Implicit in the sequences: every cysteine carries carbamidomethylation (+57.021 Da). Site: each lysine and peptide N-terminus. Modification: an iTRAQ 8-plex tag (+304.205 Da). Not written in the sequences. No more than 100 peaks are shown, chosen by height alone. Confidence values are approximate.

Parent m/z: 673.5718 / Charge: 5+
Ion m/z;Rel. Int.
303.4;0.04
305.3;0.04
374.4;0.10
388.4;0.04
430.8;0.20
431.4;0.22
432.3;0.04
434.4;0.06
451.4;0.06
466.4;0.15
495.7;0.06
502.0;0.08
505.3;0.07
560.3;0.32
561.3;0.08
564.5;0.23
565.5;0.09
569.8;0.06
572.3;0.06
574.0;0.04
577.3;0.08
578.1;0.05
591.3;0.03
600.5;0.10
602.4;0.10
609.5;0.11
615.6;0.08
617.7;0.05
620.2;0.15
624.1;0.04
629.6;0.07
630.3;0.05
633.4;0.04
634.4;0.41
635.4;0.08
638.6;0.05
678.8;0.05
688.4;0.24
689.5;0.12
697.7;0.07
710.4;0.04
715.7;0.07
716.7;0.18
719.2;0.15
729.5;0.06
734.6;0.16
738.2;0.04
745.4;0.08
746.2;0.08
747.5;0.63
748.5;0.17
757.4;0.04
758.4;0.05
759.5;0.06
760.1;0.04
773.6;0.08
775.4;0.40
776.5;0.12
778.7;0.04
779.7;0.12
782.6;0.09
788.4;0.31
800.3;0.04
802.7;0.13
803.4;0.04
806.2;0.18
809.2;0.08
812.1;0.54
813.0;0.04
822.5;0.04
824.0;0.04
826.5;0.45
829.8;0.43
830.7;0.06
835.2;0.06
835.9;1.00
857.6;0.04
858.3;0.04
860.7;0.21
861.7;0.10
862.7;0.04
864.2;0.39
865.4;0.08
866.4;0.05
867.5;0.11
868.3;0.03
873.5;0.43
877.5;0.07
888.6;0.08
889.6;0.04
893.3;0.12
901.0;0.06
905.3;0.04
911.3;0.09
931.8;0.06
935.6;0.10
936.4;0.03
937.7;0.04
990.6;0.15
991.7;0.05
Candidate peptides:
- EAELLAAQSLVREKEEALSQEQQR (secure, 99%)
Mods: only the fixed ones | Chemical formula: C129[13C]14H243N41[15N]2O49 | Theoretical neutral mass: 3362.8255 Da | Bonds covered: 13 of 23 | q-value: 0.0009 | Observed mass: 3362.823 Da
Annotation: 431.4: y3+; 560.3: y4+; 688.4: y5+; 775.4: y6+; 888.6: y7+; 788.4: y17+++; 812.1: y18+++; 835.9: y19+++; 873.5: y20+++; 434.4: b1+; 505.3: b2+; 634.4: b3+; 747.5: b4+; 860.7: b5+; 802.7: b16+++; 826.5: b17+++; 864.2: b18+++; 609.5: y10++ or b9++; 716.7: y15+++ or b14+++; 432.3: y3+ isotope; 561.3: y4+ isotope; 635.4: b3+ isotope; 689.5: y5+ isotope; 748.5: b4+ isotope; 776.5: y6+ isotope; 861.7: b5+ isotope; 889.6: y7+ isotope

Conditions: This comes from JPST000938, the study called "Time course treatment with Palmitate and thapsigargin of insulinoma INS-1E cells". Taxon: Rattus rattus. The sample: material: INS-1E insulinoma cells; strain: INS-1E. Digestion: trypsin. Measured on LTQ Orbitrap Velos (CID). Fragment m/z values are accurate only to about 0.5.